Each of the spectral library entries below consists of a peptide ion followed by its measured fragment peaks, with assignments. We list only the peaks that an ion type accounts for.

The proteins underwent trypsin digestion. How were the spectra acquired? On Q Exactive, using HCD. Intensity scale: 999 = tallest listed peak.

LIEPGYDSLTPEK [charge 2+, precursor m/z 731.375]
102.055[32] (imm(E)), 129.102[34] (y1-H2O), 130.085[22] (y1-NH3), 136.075[61] (imm(Y)), 147.112[54] (y1)
155.081[38] (internal-PG), 187.143[22] (internal-LT-CO), 199.107[21] (internal-TP), 199.179[999] (a2), 209.091[43] (internal-EP-H2O)
215.138[29] (internal-LT), 227.101[27] (internal-EP), 227.174[693] (b2), 243.133[69] (internal-IE), 276.155[23] (y2)
318.144[23] (internal-PGY), 328.222[27] (a3), 336.118[26] (internal-GYD), 338.205[23] (b3-H2O), 340.186[21] (internal-IEP)
356.217[157] (b3), 373.206[417] (y3), 433.169[80] (internal-PGYD), 474.254[131] (y4), 544.765[33] (y10-H2O^2)
553.769[609] (y10^2), 587.342[36] (y5), 618.294[23] (y11^2), 633.286[28] (internal-PGYDSL), 674.368[135] (y6)
789.394[175] (y7), 952.461[51] (y8), 1009.475[132] (y9), 1088.516[31] (y10-H2O), 1089.523[31] (y10-H2O M+1)
1106.530[883] (y10), 1217.559[81] (y11-H2O), 1235.570[213] (y11)
Reliability: very high

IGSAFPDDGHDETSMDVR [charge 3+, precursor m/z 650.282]
143.117[39] (a2), 145.060[20] (internal-GS), 171.112[146] (b2), 175.118[59] (y1), 198.086[89] (internal-GSA-H2O)
216.097[53] (internal-GSA), 240.133[63] (b3-H2O), 258.143[78] (b3), 274.186[606] (y2), 288.132[31] (internal-SAF-H2O)
301.185[32] (a4), 306.144[20] (internal-SAF), 311.170[59] (b4-H2O), 328.112[53] (internal-PDD), 329.179[28] (b4)
363.164[65] (internal-GSAF), 448.252[48] (a5), 458.236[28] (b5-H2O), 476.248[22] (b5), 573.743[55] (y10^2)
607.285[31] (y5), 631.254[60] (y11^2), 688.770[50] (y12^2), 728.285[50] (y13-H2O^2), 737.295[999] (y13^2)
801.821[24] (y14-H2O^2), 810.829[304] (y14^2), 846.345[55] (y15^2), 889.863[113] (y16^2), 909.371[59] (y17-H2O^2)
918.374[229] (y17^2), 1146.476[46] (y10), 1261.501[25] (y11), 1376.534[23] (y12), 1473.584[122] (y13)
Reliability: very high

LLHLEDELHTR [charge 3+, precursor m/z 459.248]
102.055[117] (imm(E)), 110.071[724] (imm(H)), 175.118[229] (y1), 199.179[338] (a2), 207.115[255] (y3^2)
263.657[200] (y4^2), 276.165[221] (y2), 319.172[93] (y5-H2O^2), 364.232[181] (b3), 383.858[999] (y9^3)
413.223[369] (y3), 421.552[187] (y10^3), 441.210[84] (y7-H2O^2), 495.217[101] (internal-HLED), 506.754[214] (y8^2)
526.305[90] (y4), 575.283[483] (y9^2), 655.349[86] (y5), 770.374[150] (y6), 850.424[89] (b7)
899.415[229] (y7), 1012.500[122] (y8)
Reliability: very high

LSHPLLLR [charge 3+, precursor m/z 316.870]
70.066[68] (imm(P)), 86.097[999] (imm(L/I)), 110.071[18] (imm(H)), 112.087[13] (imm(R-NH3)), 144.605[17] (y2^2)
158.091[33] (y1-NH3), 175.118[318] (y1), 271.175[54] (y2-NH3), 288.201[648] (y2), 401.285[80] (y3)
514.367[13] (y4), 611.420[110] (y5)
Reliability: very high

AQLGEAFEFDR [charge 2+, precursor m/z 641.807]
101.071[19] (imm(Q)), 102.055[21] (imm(E)), 120.081[19] (imm(F)), 171.112[50] (internal-LG), 172.107[57] (a2)
175.118[186] (y1), 183.076[358] (b2-NH3), 187.070[46] (internal-GE), 200.102[999] (b2), 201.086[15] (internal-EA)
214.154[16] (internal-QL-CO), 242.149[15] (internal-QL), 258.107[50] (internal-GEA), 277.118[12] (internal-FE), 290.145[34] (y2)
296.159[19] (b3-NH3), 300.154[36] (internal-LGE), 313.185[88] (b3), 348.156[11] (y5-H2O^2), 353.180[30] (b4-NH3)
370.207[20] (b4), 371.189[24] (internal-LGEA), 420.187[12] (y3-NH3), 437.212[87] (y3), 482.222[26] (b5-NH3)
499.249[13] (b5), 542.261[17] (y9^2), 566.254[115] (y4), 597.278[72] (y10-H2O^2), 632.801[14] (precursor-H2O^2)
713.321[212] (y5), 784.358[320] (y6), 895.395[14] (y7-H2O), 913.400[112] (y7), 952.413[17] (y8-H2O)
953.400[13] (y8-NH3), 970.420[700] (y8), 1065.497[13] (y9-H2O), 1066.487[12] (y9-NH3), 1083.504[728] (y9)
1194.534[53] (y10-NH3)
Reliability: very high